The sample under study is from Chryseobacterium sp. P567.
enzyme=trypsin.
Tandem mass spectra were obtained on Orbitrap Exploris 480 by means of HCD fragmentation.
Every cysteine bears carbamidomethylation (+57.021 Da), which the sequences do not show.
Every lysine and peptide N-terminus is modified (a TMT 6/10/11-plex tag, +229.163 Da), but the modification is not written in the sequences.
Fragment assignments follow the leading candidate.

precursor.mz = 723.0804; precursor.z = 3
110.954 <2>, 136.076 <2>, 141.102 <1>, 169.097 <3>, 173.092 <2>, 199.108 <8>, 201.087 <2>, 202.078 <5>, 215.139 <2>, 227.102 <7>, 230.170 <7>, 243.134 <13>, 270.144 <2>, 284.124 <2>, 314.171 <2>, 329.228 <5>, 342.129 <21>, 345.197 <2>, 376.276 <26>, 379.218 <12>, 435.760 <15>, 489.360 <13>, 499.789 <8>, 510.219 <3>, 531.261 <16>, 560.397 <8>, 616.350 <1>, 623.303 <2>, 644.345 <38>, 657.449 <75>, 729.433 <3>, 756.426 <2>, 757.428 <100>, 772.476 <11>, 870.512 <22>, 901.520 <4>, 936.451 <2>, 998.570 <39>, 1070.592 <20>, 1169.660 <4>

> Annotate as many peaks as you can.
141.102 → int PA-CO
169.097 → int PA
173.092 → int EA-CO
199.108 → int PE-CO
201.087 → int EA
215.139 → int IE-CO
227.102 → int PE
230.170 → intact tag
243.134 → int IE
284.124 → int DPA
314.171 → int IEA
329.228 → y4²⁺
342.129 → int PED
345.197 → b1
376.276 → y1
489.360 → y2
499.789 → y7²⁺
510.219 → int PEDPA
531.261 → b3
560.397 → y3
616.350 → a4
623.303 → int PEDPAI
644.345 → b4
657.449 → y4
729.433 → a5
757.428 → b5
772.476 → y5
870.512 → b6
901.520 → y6
998.570 → y7
1070.592 → b8
1169.660 → b9

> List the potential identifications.
1. DADLLIEAVPEDPAIK - 99%

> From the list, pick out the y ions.
y1, y2, y3, y4, y5, y6 and y7.

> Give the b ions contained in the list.
b1, b3, b4, b5, b6, b8 and b9.